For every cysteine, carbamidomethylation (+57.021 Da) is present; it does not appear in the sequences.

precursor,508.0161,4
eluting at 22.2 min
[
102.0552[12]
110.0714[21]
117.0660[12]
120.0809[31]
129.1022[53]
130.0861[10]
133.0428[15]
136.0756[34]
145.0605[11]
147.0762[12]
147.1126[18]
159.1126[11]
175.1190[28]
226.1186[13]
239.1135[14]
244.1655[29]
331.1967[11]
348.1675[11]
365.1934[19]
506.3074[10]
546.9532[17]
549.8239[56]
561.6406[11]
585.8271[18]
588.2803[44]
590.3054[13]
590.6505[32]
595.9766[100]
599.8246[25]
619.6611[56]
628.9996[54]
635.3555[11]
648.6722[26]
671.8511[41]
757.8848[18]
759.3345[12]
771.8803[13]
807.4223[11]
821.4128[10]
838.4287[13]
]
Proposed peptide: GSVFLRNPSRNNVPCSPK
Conf.: 90%
Chemical formula: C86H141N29O26S
Precursor error: +1.5 ppm
Matched intensity: 38%
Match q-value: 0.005
Labelled peaks:
- 147.1126: y(1)
- 244.1655: y(2)
- 331.1967: y(3)
- 588.2803: y(5)
- 546.9532: y(14)+++
- 628.9996: y(16)+++
- 145.0605: b(2)
- 671.8511: b(12)++
- 129.1022: y(1)-H2O
- 130.0861: y(1)-NH3
- 226.1186: b(3)-H2O
- 117.0660: a(2)
- 120.0809: imm. F
- 133.0428: imm. C(cam)

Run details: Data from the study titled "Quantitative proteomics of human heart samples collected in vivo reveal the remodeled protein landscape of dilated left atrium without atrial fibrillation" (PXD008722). Organism: Homo sapiens. Conditions of this sample: material: right atrium biopsy; clinical group: mitral valve regurgitation; fraction: 7. Peptides were produced with trypsin as the protease. Fragmentation: HCD; instrument: Q Exactive.